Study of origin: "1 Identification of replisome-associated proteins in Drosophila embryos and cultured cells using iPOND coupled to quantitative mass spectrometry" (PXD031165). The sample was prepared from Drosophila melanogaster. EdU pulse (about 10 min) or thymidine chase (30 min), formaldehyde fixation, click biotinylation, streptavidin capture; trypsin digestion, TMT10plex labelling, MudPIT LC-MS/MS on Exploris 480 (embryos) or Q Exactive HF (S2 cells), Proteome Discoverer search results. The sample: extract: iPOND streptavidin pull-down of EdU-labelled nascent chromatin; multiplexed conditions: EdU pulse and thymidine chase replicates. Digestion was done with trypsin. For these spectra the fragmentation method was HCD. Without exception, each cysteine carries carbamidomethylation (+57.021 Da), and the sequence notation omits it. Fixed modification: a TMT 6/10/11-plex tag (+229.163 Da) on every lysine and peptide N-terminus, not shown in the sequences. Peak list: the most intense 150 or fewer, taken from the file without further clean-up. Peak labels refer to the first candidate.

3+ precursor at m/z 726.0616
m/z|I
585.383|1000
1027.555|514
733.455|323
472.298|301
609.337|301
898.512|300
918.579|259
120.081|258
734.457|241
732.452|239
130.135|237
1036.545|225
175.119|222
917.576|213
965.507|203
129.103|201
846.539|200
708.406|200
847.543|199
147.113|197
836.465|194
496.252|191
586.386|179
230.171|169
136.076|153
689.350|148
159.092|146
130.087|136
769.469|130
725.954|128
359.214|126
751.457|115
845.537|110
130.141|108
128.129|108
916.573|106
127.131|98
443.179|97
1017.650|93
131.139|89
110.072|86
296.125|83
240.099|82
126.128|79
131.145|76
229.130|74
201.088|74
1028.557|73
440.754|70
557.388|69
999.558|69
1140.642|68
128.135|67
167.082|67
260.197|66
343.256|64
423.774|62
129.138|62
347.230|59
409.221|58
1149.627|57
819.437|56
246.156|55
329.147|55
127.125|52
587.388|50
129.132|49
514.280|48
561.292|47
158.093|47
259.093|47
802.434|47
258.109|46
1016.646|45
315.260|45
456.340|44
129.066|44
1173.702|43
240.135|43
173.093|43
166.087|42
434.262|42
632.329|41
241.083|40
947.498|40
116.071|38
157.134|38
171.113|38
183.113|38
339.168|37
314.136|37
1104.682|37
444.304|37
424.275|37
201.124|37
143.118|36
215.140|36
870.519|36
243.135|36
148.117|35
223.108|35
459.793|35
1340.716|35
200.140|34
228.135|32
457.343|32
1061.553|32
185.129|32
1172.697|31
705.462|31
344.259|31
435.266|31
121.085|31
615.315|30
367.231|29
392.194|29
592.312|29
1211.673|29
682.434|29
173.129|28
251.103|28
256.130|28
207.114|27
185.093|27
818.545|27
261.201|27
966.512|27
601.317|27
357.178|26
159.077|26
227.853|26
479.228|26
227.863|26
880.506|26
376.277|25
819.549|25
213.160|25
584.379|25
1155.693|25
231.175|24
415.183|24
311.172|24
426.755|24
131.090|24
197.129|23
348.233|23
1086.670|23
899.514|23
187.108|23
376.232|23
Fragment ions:
175.119	y1 +R
246.156	y2 +A
409.221	y3 +Y
496.252	y4 +S
609.337	y5 +L
708.406	y6 +V
836.465	y7 +Q
965.507	y8 +E
1036.545	y9 +A
1149.627	y10 +L
359.214	b1 +E
472.298	b2 +L
585.383	b3 +L
682.434	b4 +P
769.469	b5 +S
898.512	b6 +E
1027.555	b7 +E
1140.642	b8 +L
1211.673	b9 +A
1340.716	b10 +E
158.093	y1-NH3
229.130	y2-NH3
392.194	y3-NH3
479.228	y4-NH3
592.312	y5-NH3
819.437	y7-NH3
947.498	y8-H2O
751.457	b5-H2O
880.506	b6-H2O
444.304	a2
557.388	a3
870.519	a6
999.558	a7
157.134	internal LA-CO
167.082	internal PS-H2O
173.093	internal AE-CO
173.129	internal LS-CO
183.113	internal LS-H2O
185.093	internal PS
185.129	internal LA
200.140	internal QV-CO
201.088	internal AE
201.124	internal LS
213.160	internal VL
215.140	internal EL-CO
223.108	internal SY-CO
228.135	internal QV
240.099	internal EQ-H2O
241.083	internal EE-H2O
243.135	internal EL
251.103	internal SY
258.109	internal EQ
259.093	internal EE
296.125	internal PSE-H2O
314.136	internal PSE
329.147	internal AEQ
339.168	internal EQV-H2O
357.178	internal EQV
443.179	internal PSEE
136.076	imm Y
230.171	intact tag
126.128	tag reporter
127.125	tag reporter
127.131	tag reporter
128.129	tag reporter
128.135	tag reporter
129.132	tag reporter
129.138	tag reporter
130.135	tag reporter
130.141	tag reporter
131.139	tag reporter
131.145	tag reporter
231.175	intact tag isotope
586.386	b3 isotope
587.388	b3 2nd isotope
899.514	b6 isotope
966.512	y8 isotope
1028.557	b7 isotope
Shortlist:
* ELLPSEELAEQVLSYAR | 99%
Chemical formula: C94[13C]4H159N22[15N]O32 | Precursor error: +0.2 ppm | Matched intensity: 60% | Bonds covered: 16 of 16 | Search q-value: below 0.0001 | Source protein: 26S proteasome non-ATPase regulatory subunit 8 (Rpn12, Q9V436) | Location: 242-258